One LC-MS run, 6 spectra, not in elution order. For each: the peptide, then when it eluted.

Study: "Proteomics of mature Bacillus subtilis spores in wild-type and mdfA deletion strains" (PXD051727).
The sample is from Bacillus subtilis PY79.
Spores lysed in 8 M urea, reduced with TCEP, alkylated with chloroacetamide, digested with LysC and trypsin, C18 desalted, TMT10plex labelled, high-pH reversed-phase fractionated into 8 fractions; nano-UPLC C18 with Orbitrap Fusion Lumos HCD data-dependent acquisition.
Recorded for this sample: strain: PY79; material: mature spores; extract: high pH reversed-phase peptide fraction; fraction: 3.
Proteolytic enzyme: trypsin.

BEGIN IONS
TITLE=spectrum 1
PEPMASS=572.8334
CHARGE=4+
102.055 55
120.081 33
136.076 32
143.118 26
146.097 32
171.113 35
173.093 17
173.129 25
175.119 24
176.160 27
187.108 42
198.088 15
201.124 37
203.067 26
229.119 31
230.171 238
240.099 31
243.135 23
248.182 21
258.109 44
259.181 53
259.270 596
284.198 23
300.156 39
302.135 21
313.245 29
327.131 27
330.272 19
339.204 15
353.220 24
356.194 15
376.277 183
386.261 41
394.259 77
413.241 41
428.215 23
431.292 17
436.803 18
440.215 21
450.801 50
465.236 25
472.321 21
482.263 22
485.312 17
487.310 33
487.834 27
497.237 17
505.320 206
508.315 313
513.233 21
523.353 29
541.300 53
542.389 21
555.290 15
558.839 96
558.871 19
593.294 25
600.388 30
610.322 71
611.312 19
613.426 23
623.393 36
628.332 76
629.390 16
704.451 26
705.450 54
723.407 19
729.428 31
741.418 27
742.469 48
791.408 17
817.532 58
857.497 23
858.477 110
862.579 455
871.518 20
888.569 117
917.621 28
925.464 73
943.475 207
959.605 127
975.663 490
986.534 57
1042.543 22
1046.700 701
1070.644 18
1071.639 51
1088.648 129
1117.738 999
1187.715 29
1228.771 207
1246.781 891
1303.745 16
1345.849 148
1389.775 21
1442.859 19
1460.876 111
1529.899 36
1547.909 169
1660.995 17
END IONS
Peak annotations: {"imm. E": 102.055, "a2": 143.118, "b2": 171.113, "internal SL-CO": 173.129, "internal SL": 201.124, "internal SD": 203.067, "internal VE": 229.119, "whole tag": 230.171, "internal EQ-H2O": 240.099, "internal IE": 243.135, "internal EQ": 258.109, "b3": 284.198, "internal GIE": 300.156, "internal SDV": 302.135, "y1": 376.277, "b4": 413.241, "internal GIEQ": 428.215, "y2-H2O": 487.310, "y2": 505.320, "b5": 541.300, "internal ALK(tmt)": 542.389, "b6-H2O": 610.322, "internal AALK(tmt)": 613.426, "b6": 628.332, "b7-H2O": 723.407, "b7": 741.418, "y3": 862.579, "b9-H2O": 925.464, "b9": 943.475, "y4": 975.663, "b10": 1042.543, "y5": 1046.700, "y6": 1117.738, "y7-H2O": 1228.771, "y7": 1246.781, "y8": 1345.849, "y9-H2O": 1442.859, "y9": 1460.876, "y10-H2O": 1529.899, "y10": 1547.909, "y11": 1660.995}
Hits:
1. IGIEQSLSDVEAALK(tmt)EK(tmt) 99%
Eluted at 97.3 min

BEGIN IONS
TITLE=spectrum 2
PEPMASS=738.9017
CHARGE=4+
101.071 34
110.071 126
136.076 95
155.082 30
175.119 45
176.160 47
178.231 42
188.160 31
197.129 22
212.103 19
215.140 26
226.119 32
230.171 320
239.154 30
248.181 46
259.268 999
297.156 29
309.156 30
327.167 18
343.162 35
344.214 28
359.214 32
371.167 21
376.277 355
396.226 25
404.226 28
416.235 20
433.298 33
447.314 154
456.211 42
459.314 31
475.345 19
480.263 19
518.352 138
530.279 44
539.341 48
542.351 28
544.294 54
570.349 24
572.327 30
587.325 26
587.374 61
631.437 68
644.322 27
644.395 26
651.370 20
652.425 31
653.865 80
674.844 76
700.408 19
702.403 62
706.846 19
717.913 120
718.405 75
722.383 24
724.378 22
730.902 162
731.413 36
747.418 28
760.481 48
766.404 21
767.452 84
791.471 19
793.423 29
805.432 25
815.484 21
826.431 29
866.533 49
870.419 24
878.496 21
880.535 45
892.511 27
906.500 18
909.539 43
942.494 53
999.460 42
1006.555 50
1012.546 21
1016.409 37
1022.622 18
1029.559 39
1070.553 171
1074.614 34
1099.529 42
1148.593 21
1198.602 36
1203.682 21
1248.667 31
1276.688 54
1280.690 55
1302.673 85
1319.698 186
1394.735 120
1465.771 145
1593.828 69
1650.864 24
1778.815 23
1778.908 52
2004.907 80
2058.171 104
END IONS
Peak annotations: {"imm. Q": 101.071, "imm. H": 110.071, "whole tag": 230.171, "y1": 376.277, "internal QPLG": 396.226, "y2": 447.314, "y3": 518.352, "y4": 631.437, "b12-H2O++": 724.378, "y5": 760.481, "b5": 805.432, "b6-CH4SO": 878.496, "b6": 942.494, "b7-CH4SO": 1006.555, "b7": 1070.553, "b9": 1280.690, "b10-H2O": 1319.698, "b11": 1394.735, "b12": 1465.771, "b13": 1593.828, "b14": 1650.864, "b15": 1778.908}
Hits:
1. (tmt)-SEVM(ox)IHQPLGGAQGQATEIEIAAK(tmt) 99%
Eluted at 69.3 min

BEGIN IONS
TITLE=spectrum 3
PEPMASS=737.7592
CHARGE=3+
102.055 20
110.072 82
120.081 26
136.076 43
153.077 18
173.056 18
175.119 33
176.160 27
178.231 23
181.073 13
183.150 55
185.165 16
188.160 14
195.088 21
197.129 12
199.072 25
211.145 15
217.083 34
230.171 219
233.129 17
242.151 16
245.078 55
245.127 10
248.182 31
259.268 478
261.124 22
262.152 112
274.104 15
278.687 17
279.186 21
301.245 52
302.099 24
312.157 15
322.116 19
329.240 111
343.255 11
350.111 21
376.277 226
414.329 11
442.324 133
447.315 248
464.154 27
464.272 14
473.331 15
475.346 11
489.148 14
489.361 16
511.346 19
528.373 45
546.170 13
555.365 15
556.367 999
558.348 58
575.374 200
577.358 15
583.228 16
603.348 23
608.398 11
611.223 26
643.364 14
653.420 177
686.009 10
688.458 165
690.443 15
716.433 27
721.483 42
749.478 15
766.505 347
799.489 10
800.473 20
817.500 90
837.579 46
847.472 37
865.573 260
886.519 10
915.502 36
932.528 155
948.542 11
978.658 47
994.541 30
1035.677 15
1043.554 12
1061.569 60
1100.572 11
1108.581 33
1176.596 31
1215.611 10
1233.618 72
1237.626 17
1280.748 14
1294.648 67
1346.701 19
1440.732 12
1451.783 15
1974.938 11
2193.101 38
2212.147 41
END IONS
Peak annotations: {"imm. E": 102.055, "internal GN(deam)": 173.056, "internal PI-CO": 183.150, "internal PI": 211.145, "internal N(deam)E-CO": 217.083, "whole tag": 230.171, "internal IQ": 242.151, "internal N(deam)E": 245.078, "a1": 301.245, "internal GN(deam)E": 302.099, "b1": 329.240, "y1": 376.277, "a2": 414.329, "b2": 442.324, "y2": 447.315, "internal N(deam)EN(deam)E": 489.148, "a3": 528.373, "b3": 556.367, "y3-NH3": 558.348, "y3": 575.374, "b4": 653.420, "y4": 688.458, "b5-NH3": 749.478, "b5": 766.505, "y5-H2O": 799.489, "y5-NH3": 800.473, "y5": 817.500, "a6": 837.579, "b6": 865.573, "y6-NH3": 915.502, "y6": 932.528, "b7": 978.658, "b8": 1035.677, "y7-H2O": 1043.554, "y7": 1061.569, "y8": 1176.596, "y9-H2O": 1215.611, "y9": 1233.618, "y10": 1346.701}
Hits:
1. (tmt)-VLNPIVIGN(deam)EN(deam)EIQAK(tmt) 99%
Eluted at 86.8 min

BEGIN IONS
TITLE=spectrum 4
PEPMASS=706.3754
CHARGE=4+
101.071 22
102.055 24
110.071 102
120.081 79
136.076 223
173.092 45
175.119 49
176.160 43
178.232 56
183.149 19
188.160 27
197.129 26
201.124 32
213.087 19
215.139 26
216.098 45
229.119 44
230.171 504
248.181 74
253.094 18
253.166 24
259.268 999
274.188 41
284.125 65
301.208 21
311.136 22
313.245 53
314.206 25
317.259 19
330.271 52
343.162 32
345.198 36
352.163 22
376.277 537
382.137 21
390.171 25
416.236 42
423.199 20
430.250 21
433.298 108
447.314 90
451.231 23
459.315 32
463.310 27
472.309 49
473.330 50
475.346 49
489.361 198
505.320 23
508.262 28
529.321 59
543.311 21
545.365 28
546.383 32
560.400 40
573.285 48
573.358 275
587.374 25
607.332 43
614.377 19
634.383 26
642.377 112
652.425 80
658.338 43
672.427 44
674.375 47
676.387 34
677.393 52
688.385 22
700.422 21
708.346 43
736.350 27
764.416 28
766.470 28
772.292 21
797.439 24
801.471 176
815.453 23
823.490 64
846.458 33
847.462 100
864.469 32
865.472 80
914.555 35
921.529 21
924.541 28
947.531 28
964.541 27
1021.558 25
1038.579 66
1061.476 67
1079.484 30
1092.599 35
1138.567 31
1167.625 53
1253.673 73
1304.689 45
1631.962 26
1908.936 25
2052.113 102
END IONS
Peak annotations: {"imm. E": 102.055, "imm. H": 110.071, "imm. F": 120.081, "imm. Y": 136.076, "b2": 216.098, "whole tag": 230.171, "y1": 376.277, "internal EDH": 382.137, "y2": 489.361, "a3": 545.365, "b3": 573.358, "y3": 652.425, "b4": 672.427, "internal NK(tmt)VE": 700.422, "y4": 766.470, "b5": 801.471, "y5": 823.490, "b6": 914.555, "y6": 924.541, "y7-NH3": 1021.558, "y7": 1038.579, "y8": 1167.625, "y9": 1304.689, "y14": 1908.936}
Hits:
1. TNK(tmt)VEIVNFEDHENTGNYLK(tmt) 99%
Eluted at 69.8 min

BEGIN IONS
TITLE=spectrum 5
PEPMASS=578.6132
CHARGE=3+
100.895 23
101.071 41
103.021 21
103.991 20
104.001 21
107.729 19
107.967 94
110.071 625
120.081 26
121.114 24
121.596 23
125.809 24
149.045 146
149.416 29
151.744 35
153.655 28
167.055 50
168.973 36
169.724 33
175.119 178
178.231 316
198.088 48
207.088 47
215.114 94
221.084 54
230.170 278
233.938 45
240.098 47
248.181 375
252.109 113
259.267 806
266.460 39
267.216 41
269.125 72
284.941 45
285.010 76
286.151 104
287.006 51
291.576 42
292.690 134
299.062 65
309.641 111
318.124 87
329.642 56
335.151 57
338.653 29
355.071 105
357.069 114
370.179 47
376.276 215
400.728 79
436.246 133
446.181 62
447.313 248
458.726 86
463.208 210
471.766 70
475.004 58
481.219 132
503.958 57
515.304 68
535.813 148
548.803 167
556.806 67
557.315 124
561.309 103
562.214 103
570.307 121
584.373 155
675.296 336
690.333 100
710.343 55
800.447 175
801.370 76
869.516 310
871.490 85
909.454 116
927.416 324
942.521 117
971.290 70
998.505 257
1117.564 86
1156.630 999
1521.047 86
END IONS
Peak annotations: {"imm. Q": 101.071, "imm. H": 110.071, "y1": 175.119, "b2": 252.109, "b5++": 309.641, "y2-NH3": 318.124, "b6-NH3++": 329.642, "y2": 335.151, "y3-NH3": 446.181, "b8++": 458.726, "y3": 463.208, "b4": 481.219, "b6": 675.296, "y5": 690.333, "y6-NH3": 801.370}
Hits:
1. HNTQHGLQQLNQC(cam)R 99%
Eluted at 10.9 min

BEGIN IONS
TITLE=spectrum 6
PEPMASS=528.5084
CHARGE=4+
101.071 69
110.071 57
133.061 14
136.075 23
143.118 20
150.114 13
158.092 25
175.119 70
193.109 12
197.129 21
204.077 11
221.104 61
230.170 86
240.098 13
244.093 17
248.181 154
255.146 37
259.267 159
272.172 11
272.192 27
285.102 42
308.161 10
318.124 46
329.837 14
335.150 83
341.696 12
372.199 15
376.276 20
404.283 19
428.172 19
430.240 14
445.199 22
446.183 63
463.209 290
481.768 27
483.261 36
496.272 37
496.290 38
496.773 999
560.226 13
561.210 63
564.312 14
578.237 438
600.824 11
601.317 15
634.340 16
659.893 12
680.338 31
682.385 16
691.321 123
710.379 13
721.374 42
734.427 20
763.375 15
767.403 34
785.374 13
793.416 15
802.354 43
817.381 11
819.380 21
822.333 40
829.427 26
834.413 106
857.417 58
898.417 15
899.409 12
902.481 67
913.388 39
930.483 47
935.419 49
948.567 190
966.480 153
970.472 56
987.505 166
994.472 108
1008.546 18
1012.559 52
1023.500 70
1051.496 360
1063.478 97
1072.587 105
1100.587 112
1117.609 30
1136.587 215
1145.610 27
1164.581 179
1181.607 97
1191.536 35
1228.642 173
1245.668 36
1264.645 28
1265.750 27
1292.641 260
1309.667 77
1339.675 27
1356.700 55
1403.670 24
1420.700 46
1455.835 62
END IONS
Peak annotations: {"imm. Q": 101.071, "imm. H": 110.071, "y1-NH3": 158.092, "y1": 175.119, "whole tag": 230.170, "y2-NH3": 318.124, "y2": 335.150, "y3-H2O": 445.199, "y3-NH3": 446.183, "y3": 463.209, "y4-H2O": 560.226, "y4-NH3": 561.210, "b3-CH4SO": 564.312, "y4": 578.237, "y5": 691.321, "b5-CH4SO": 793.416, "y6-NH3": 802.354, "y6": 819.380, "a5": 829.427, "b5": 857.417, "b6-CH4SO": 930.483, "a6": 966.480, "b7-CH4SO": 987.505, "b6": 994.472, "a7": 1023.500, "b7": 1051.496, "b8-CH4SO": 1100.587, "a8": 1136.587, "b8": 1164.581, "b9-CH4SO": 1228.642, "a9": 1264.645, "b9": 1292.641, "b10-CH4SO": 1356.700, "b10-NH3": 1403.670, "b10": 1420.700}
Hits:
1. (tmt)-M(ox)HNTQHGLQQLN(deam)QC(cam)R 98%
Eluted at 15.2 min